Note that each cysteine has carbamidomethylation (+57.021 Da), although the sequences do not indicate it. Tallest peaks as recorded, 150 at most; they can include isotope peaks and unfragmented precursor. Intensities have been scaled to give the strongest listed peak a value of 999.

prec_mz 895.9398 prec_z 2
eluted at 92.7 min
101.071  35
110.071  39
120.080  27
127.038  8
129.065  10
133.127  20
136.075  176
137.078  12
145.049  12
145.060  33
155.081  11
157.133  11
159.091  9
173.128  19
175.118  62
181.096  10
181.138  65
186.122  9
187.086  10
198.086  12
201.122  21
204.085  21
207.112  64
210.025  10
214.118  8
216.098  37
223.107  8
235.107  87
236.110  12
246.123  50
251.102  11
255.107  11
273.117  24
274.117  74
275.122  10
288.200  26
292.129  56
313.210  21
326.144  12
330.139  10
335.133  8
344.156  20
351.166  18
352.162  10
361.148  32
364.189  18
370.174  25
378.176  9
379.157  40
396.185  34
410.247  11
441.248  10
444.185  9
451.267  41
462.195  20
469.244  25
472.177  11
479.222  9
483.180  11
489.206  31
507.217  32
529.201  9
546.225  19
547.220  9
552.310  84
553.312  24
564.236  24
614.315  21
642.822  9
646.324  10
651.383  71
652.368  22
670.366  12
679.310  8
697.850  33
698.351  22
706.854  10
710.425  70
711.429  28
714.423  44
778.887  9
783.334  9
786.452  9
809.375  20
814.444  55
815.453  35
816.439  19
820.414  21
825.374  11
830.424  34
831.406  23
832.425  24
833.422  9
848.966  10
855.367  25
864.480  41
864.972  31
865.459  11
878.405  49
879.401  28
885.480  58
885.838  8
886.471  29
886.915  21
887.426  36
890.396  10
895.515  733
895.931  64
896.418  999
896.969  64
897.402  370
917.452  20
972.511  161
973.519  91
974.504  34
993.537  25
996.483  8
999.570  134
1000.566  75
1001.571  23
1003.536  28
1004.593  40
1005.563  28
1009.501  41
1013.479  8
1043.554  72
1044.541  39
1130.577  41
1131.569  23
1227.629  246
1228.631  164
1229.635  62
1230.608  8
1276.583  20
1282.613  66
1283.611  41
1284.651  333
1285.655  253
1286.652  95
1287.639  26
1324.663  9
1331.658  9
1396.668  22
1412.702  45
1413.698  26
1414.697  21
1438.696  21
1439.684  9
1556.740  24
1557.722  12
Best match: YAGSQGPSASAYVTYIR
Conf.: 99%
PTMs: none; Chemical formula: C80H119N21O26; Monoisotopic mass: 1789.8635 Da; Precursor mass error: +0.9 ppm; Protein's organism: Homo sapiens; Order taken from the database: Y1-A2
Annotation: 175.118 = y1 | 288.200 = y2 | 451.267 = y3 | 552.310 = y4 | 651.383 = y5 | 814.444 = y6 | 885.480 = y7 | 972.511 = y8 | 1043.554 = y9 | 1130.577 = y10 | 1227.629 = y11 | 614.315 = y11++ | 1284.651 = y12 | 642.822 = y12++ | 1412.702 = y13 | 706.854 = y13++ | 1556.740 = y15 | 778.887 = y15++ | 235.107 = b2 | 292.129 = b3 | 379.157 = b4 | 507.217 = b5 | 564.236 = b6 | 697.850 = y13-H2O++ | 274.117 = b3-H2O | 361.148 = b4-H2O | 489.206 = b5-H2O | 546.225 = b6-H2O | 547.220 = b6-NH3 | 207.112 = a2 | 351.166 = a4 | 479.222 = a5 | 886.915 = precursor-H2O++ | 887.426 = precursor-NH3++ | 895.931 = precursor++ | 129.065 = internal AG | 145.060 = internal GS | 155.081 = internal GP | 173.128 = internal VT-CO | 198.086 = internal SQ-H2O | 201.122 = internal VT | 216.098 = internal SQ | 255.107 = internal GSQ-H2O | 273.117 = internal GSQ | 330.139 = internal GSQG | 344.156 = internal AGSQ | 101.071 = imm. Q | 136.075 = imm. Y | 137.078 = imm. Y isotope | 236.110 = b2 isotope | 275.122 = b3-H2O isotope | 553.312 = y4 isotope | 698.351 = y13-H2O++ isotope | 815.453 = y6 isotope | 973.519 = y8 isotope | 1228.631 = y11 isotope | 1229.635 = y11 2nd isotope | 1285.655 = y12 isotope | 1286.652 = y12 2nd isotope | 1413.698 = y13 isotope | 1414.697 = y13 2nd isotope

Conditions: Source organism: Homo sapiens. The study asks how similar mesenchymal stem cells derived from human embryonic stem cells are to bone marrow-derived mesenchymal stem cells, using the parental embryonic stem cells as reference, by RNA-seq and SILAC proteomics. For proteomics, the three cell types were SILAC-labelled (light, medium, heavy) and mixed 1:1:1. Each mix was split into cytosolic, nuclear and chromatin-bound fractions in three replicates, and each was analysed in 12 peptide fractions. Fragmented using HCD.